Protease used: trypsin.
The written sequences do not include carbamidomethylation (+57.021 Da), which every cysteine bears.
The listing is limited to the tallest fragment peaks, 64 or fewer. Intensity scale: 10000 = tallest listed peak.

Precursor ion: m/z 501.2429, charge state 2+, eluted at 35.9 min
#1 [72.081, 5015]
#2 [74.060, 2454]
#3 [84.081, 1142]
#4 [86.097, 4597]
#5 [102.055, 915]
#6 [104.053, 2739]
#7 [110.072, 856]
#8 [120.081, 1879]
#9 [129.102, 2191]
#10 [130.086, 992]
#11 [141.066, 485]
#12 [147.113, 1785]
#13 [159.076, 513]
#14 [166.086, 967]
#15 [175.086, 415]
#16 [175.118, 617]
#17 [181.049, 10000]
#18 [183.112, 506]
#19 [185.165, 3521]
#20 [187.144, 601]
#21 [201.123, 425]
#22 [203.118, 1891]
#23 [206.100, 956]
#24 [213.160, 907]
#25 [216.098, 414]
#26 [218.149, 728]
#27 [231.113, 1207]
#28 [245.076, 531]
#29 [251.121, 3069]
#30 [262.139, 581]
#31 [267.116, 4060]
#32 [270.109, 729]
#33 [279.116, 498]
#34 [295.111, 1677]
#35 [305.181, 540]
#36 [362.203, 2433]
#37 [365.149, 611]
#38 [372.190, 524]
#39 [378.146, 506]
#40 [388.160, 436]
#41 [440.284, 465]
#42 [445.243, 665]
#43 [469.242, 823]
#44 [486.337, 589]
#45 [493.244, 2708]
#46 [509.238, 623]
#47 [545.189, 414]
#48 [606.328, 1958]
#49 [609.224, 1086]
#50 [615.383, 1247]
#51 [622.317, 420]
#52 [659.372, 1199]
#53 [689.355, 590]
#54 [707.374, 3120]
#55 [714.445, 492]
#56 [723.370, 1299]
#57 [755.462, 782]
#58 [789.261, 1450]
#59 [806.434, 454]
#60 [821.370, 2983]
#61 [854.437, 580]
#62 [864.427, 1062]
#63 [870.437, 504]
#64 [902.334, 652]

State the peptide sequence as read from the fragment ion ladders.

The neutral mass is 1000.471 Da for the 2+ precursor at m/z 501.2429.

The y-ion series, read from the C-terminus, with a start of 19.018 (water plus a proton):
y1 147.113: +128.095 = K
y2 218.149: +71.036 = A
y3 305.181: +87.032 = S
y4 362.203: +57.022 = G
y5 493.244: +131.041 = M
y6 606.328: +113.084 = L/I
y7 707.374: +101.046 = T
y8 854.437: +147.063 = F
Beyond the last y ion, up to the whole peptide (MH+): 147.04 = M(+15.99)

From a start of one proton (1.007), the b ions read from the N-terminal end:
b2 295.111: +294.104 = a gap consistent with F + M(+15.99), or M + Y
b4 509.238: +214.127 = a gap consistent with L/I + T

The peptide matched here is M[Oxidation]FTIMGSAK; its mass is calculated as 1000.472 Da. The mass differences alone cannot distinguish L from I.

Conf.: very high
Fragment assignments:
74.060 → T immonium
84.081 → K-NH3 immonium
86.097 → L/I immonium
104.053 → M immonium
120.081 → F immonium
129.102 → y1-H2O
130.086 → y1-NH3
147.113 → y1
201.123 → y2-NH3
216.098 → int GSA
218.149 → y2
231.113 → b2-CH4SO
267.116 → a2
295.111 → b2
305.181 → y3
362.203 → y4
378.146 → b3-H2O
445.243 → b4-CH4SO
469.242 → precursor-CH4SO(2+)
493.244 → y5
509.238 → b4
606.328 → y6
707.374 → y7
854.437 → y8